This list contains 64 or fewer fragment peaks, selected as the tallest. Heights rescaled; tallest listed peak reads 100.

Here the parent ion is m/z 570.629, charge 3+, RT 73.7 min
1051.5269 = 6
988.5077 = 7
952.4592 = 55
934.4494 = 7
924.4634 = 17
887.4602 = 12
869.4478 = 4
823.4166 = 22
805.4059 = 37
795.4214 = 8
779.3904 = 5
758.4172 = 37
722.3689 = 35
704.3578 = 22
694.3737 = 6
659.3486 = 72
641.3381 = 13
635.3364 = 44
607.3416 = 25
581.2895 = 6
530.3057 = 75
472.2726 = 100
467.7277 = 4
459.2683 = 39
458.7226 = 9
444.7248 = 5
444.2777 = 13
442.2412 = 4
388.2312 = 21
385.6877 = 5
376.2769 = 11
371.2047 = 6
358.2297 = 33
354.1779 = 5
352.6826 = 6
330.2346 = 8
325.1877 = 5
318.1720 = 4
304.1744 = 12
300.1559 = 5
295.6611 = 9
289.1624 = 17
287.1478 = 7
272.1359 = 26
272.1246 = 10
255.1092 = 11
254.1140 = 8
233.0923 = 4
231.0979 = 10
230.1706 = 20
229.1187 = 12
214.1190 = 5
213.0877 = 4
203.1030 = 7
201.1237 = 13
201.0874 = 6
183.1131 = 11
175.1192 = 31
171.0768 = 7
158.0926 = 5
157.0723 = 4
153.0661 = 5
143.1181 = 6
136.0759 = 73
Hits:
- (+229.16)-QNYSTEVEAAVNR [confident, 99%]
PTMs: a TMT 6/10/11-plex tag on the N-terminus | Calculated mass: 1708.8583 Da | Bond coverage: 12 of 12 | Residues whose order the peaks leave open: none
Fragment annotation:
175.1192: y1
289.1624: y2
388.2312: y3
459.2683: y4
530.3057: y5
659.3486: y6
758.4172: y7
887.4602: y8
988.5077: y9
358.2297: b1
472.2726: b2
635.3364: b3
722.3689: b4
823.4166: b5
952.4592: b6
1051.5269: b7
158.0926: y1-17
272.1359: y2-17
371.2047: y3-17
442.2412: y4-17
641.3381: y6-18
869.4478: y8-18
704.3578: b4-18
805.4059: b5-18
934.4494: b6-18
330.2346: a1
444.2777: a2
607.3416: a3
694.3737: a4
795.4214: a5
924.4634: a6
201.0874: internal EA
201.1237: internal EV-28
203.1030: internal TE-28
213.0877: internal TE-18
214.1190: internal VN
229.1187: internal EV
231.0979: internal TE
254.1140: internal EAA-18
272.1246: internal EAA
300.1559: internal VEA
136.0759: immonium Y
230.1706: tag ion

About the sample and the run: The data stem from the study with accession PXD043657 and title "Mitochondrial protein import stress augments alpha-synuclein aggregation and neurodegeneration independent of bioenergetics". Organism of origin: Mus musculus. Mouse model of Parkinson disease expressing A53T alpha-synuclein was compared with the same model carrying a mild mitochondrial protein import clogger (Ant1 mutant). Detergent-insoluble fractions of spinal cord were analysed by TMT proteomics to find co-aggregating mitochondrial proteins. Experimental condition: material: spinal cord, Triton X-100 insoluble fraction; extract: 0.5% Triton X-100 insoluble fraction. The peptides come from proteins digested with trypsin. The data come from Orbitrap Fusion Lumos.